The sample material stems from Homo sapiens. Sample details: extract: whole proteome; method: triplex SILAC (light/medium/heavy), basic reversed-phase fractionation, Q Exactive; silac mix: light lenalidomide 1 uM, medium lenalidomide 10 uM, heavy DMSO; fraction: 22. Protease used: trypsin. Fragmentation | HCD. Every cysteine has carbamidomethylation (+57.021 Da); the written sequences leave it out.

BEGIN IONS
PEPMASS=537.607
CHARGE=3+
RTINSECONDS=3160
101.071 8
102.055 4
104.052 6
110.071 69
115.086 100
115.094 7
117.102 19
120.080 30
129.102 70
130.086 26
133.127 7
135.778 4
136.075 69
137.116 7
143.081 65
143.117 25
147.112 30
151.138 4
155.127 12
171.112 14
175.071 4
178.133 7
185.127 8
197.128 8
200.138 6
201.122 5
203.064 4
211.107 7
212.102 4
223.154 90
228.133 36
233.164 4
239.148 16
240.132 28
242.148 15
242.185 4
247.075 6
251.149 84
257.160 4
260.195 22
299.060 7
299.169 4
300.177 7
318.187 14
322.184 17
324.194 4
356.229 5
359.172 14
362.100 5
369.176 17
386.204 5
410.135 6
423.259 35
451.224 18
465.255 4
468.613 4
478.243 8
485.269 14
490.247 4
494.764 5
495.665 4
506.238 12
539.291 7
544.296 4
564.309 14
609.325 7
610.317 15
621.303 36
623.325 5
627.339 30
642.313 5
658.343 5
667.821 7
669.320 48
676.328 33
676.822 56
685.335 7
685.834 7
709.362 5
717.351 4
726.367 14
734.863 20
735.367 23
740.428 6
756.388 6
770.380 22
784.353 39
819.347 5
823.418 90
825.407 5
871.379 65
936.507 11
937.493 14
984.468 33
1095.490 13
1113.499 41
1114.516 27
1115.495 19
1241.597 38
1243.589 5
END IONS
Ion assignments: 101.071 [immonium Q] | 102.055 [immonium E] | 104.052 [immonium M] | 115.086 [a2] | 129.102 [y1-18] | 130.086 [y1-17] | 136.075 [immonium Y] | 143.081 [b2] | 143.117 [internal AV-28] | 147.112 [y1] | 171.112 [internal AV] | 175.071 [internal SD-28] | 200.138 [internal VQ-28] | 201.122 [internal LS] | 203.064 [internal SD] | 228.133 [internal VQ] | 242.148 [b3] | 242.185 [y2-18] | 247.075 [internal DM] | 257.160 [internal QK] | 260.195 [y2] | 299.169 [internal AVQ] | 356.229 [internal VQK] | 362.100 [internal DMD] | 410.135 [internal MDY] | 423.259 [y3] | 485.269 [internal VQKE] | 490.247 [y12(3+)] | 609.325 [b6-18] | 610.317 [b6-17] | 621.303 [y10(2+)] | 627.339 [b6] | 669.320 [y5] | 676.328 [y11-18(2+)] | 676.822 [y11-17(2+)] | 685.335 [y11(2+)] | 685.834 [y11(2+)+i] | 726.367 [y12-17(2+)] | 734.863 [y12(2+)] | 735.367 [y12(2+)+i] | 740.428 [b7] | 770.380 [y13(2+)] | 784.353 [y6] | 871.379 [y7] | 984.468 [y8] | 1095.490 [y9-18] | 1113.499 [y9] | 1241.597 [y10]
Rank 1: AAVQKELSDMDYLK
Posterior probability: 99%
Mods: none